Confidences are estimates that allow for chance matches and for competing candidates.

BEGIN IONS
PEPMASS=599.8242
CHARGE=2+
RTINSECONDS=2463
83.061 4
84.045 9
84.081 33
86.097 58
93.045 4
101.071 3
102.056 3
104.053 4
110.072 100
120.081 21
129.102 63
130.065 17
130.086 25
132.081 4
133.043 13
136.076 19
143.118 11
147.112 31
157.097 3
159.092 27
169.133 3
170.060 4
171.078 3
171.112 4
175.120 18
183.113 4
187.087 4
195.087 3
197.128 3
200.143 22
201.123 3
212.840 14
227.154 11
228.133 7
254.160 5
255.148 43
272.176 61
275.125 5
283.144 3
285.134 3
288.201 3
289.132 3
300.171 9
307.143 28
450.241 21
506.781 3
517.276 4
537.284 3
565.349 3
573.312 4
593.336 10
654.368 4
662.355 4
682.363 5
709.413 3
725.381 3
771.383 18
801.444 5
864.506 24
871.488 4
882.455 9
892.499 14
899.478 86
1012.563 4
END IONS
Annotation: 84.05 [Imm-E-H2O] | 84.08 [Imm-K-NH3] | 86.10 [Imm-L/I] | 102.06 [Imm-E] | 129.10 [y1-H2O] | 130.09 [y1-NH3] | 133.04 [Imm-C(cam)] | 147.11 [y1] | 159.09 [Imm-W] | 254.16 [PR internal] | 272.18 [a2] | 289.13 [y2-H2O] | 300.17 [b2] | 307.14 [y2] | 450.24 [y7++] | 506.78 [y8++] | 517.28 [y4] | 593.34 [PREPI internal] | 654.37 [a5] | 682.36 [b5] | 864.51 [a7] | 882.46 [y7-NH3] | 892.50 [b7] | 899.48 [y7] | 1012.56 [y8]
Peptide candidates:
#1 WLPREPIC(+57.02)K (0.99)
Chemical formula: C55H87N15O13S
Calculated mass: 1197.6328 Da
Precursor mass error: +0.8 ppm
Share of listed intensity explained: 58%
Residues whose order the peaks leave open: P3-E5, P6-I7

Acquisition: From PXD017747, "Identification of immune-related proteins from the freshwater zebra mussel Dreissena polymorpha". Source organism: Dreissena polymorpha. Protease for the digest: trypsin. The mass spectrometer used for acquisition was Q Exactive HF.